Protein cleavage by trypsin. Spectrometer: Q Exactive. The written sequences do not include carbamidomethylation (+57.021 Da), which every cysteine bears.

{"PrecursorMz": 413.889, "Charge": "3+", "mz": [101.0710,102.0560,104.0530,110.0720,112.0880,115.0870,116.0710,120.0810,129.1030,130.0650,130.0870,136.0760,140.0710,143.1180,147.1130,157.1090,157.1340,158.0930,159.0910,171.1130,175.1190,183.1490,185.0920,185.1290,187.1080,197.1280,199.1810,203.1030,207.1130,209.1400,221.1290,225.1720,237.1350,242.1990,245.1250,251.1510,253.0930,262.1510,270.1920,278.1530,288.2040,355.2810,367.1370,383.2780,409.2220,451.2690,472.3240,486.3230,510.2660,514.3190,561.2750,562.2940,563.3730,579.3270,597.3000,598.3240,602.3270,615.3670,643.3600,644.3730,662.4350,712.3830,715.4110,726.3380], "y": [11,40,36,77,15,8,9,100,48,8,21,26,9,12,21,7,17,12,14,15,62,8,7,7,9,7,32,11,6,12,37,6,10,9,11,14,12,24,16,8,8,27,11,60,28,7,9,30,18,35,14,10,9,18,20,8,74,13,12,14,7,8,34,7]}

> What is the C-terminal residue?
Arginine (R)

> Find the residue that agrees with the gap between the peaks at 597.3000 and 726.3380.
The residue matching the gap of 129.0380 is glutamate (E), residue mass 129.0426.

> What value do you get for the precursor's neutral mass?
1238.645 Da, from (m/z − 1.00728) × 3.

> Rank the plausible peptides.
* RILMESTFSR | 99%

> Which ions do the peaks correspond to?
175.1190 = y1 +R, 262.1510 = y2 +S, 409.2220 = y3 +F, 510.2660 = y4 +T, 597.3000 = y5 +S, 726.3380 = y6 +E, 270.1920 = b2 +RI, 383.2780 = b3 +L, 514.3190 = b4 +M, 643.3600 = b5 +E, 157.1090 = y1-H2O, 158.0930 = y1-NH3, 245.1250 = y2-NH3, 712.3830 = b6-H2O, 242.1990 = a2, 355.2810 = a3, 486.3230 = a4, 615.3670 = a5, 102.0560 = E immonium, 104.0530 = M immonium, 112.0880 = R-NH3 immonium, 120.0810 = F immonium

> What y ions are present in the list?
y1, y2, y3, y4, y5 and y6.

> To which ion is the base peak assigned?
It is F immonium at m/z 120.0810: the immonium ion of phenylalanine.

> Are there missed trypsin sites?
1, namely after R1.

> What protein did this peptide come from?
cAMP-dependent protein kinase regulatory subunit (mcb, Q01386), residues 239 to 248.